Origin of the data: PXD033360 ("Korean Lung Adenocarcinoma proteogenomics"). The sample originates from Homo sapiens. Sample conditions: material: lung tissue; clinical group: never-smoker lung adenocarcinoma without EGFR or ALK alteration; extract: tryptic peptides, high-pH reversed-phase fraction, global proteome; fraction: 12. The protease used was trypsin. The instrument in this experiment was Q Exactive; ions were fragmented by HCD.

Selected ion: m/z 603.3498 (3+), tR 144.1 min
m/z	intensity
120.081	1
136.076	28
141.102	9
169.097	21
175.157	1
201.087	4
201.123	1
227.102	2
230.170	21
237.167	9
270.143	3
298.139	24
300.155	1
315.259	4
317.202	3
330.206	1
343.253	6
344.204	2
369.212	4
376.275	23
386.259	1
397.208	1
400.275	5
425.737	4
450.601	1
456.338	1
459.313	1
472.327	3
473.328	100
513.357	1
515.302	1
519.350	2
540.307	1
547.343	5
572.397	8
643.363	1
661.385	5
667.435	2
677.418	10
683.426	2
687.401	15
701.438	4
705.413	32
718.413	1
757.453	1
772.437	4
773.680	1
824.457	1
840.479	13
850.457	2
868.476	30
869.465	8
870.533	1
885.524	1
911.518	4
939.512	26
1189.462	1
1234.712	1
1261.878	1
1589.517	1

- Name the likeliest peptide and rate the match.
  [TMT6plex]-LGFGTYAPAEVPK[TMT6plex] - confident, 99%

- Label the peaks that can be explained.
  120.081	imm(F)
136.076	imm(Y)
141.102	int(AP-CO)
169.097	int(AP)
201.087	int(AE)
230.170	cleaved tag
237.167	y2(2+)
298.139	int(PAE)
300.155	int(AEV)
315.259	a1
343.253	b1
376.275	y1
397.208	int(PAEV)
400.275	b2
473.328	y2
519.350	a3
547.343	b3
572.397	y3
677.418	a5
683.426	y4-H2O
687.401	b5-H2O
701.438	y4
705.413	b5
840.479	a6
868.476	b6
911.518	a7
939.512	b7

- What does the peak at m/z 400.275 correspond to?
  At m/z 400.275 the ion is b2, which denotes the first 2 residues (LG), charge 1+.

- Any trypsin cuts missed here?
  None were missed.

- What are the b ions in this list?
  b1, b2, b3, b5, b6 and b7.